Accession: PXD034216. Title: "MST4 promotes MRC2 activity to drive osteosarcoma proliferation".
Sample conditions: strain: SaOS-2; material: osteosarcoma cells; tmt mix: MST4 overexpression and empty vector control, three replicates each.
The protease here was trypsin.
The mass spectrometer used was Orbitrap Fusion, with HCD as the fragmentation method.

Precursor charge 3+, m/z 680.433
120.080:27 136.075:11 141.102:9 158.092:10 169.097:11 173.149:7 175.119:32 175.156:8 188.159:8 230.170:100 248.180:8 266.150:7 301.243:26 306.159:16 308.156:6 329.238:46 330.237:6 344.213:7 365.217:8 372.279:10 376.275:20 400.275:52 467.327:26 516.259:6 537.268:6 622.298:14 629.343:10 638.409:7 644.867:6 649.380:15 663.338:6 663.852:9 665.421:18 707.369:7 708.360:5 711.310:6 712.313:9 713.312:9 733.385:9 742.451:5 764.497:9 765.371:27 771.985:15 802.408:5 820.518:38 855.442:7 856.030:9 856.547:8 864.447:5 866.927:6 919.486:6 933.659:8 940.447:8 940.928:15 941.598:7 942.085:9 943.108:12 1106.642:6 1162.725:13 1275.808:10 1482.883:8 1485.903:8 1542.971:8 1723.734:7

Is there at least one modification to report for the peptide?
Yes, this peptide carries a TMT 6/10/11-plex tag on the N-terminus, a TMT 6/10/11-plex tag on K12 and a TMT 6/10/11-plex tag on K13.

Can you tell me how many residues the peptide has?
13 residues.

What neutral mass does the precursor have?
With 1.00728 as the proton mass, (m/z − 1.00728) × 3 = 2038.277 Da.

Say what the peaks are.
376.275 y(1) +K(+229.16), 933.659 y(4) +ISK(+229.16), 467.327 y(4) 2+, 1162.725 y(6) +ND, 1275.808 y(7) +L, 638.409 y(7) 2+, 1542.971 y(10) +PAV, 771.985 y(10) 2+, 820.518 y(11) 2+ +P, 856.030 y(12) 2+ +A, 329.238 b(1) +(+229.16)-V, 400.275 b(2) +A, 665.421 b(5) +PPA, 764.497 b(6) +V, 1106.642 b(9) +LND, 301.243 a(1), 372.279 a(2), 266.150 internal APP, 365.217 internal PPAV, 230.170 cleaved tag

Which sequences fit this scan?
- (+229.16)-VAPPAVLNDISK(+229.16)K(+229.16) (confidence 99%)